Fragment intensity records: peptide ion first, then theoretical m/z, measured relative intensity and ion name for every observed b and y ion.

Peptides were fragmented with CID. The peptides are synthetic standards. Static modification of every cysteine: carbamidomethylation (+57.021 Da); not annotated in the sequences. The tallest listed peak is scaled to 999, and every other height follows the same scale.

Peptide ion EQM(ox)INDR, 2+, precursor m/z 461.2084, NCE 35
175.119(60) = y1
258.108(70) = b2
290.146(180) = y2
332.658(190) = y5++
396.687(20) = y6++
404.189(999) = y3
405.144(200) = b3
517.273(440) = y4
518.228(120) = b4
664.308(220) = y5

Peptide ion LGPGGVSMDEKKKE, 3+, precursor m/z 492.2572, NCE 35
331.198(59) = y5++
575.792(118) = y10++
604.303(235) = y11++
652.829(646) = y12++
681.340(999) = y13++

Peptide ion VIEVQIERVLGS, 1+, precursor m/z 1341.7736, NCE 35
441.271(20) = b4
531.325(230) = y5
569.329(50) = b5
660.367(20) = y6
682.413(80) = b6
773.452(40) = y7
811.456(40) = b7
901.510(30) = y8
967.557(370) = b8
1000.579(999) = y9
1066.625(90) = b9
1129.621(40) = y10
1179.710(90) = b10
1236.731(450) = b11
1242.705(20) = y11